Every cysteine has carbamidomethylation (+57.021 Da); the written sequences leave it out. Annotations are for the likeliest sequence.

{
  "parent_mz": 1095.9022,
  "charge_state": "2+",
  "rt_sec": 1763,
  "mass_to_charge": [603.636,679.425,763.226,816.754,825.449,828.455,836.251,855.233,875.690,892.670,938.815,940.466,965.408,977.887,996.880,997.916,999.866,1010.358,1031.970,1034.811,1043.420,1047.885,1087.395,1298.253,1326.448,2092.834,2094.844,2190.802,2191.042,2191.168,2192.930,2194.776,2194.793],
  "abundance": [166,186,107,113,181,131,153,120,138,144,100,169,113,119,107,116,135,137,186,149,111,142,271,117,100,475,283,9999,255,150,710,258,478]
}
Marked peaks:
y7 825.449
y8 940.466
prec-NH3(2+) 1087.395
prec 2190.802
Call: IGEEDS[+79.9663]T[+79.9663]DDEDGLLEEHK (prob. 0.60)

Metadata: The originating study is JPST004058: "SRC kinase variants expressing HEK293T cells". The sample was obtained from Homo sapiens. Sample conditions: strain: HEK293T; material: cell lysate; extract: TiO2 phosphopeptide enrichment. The proteins underwent trypsin digestion.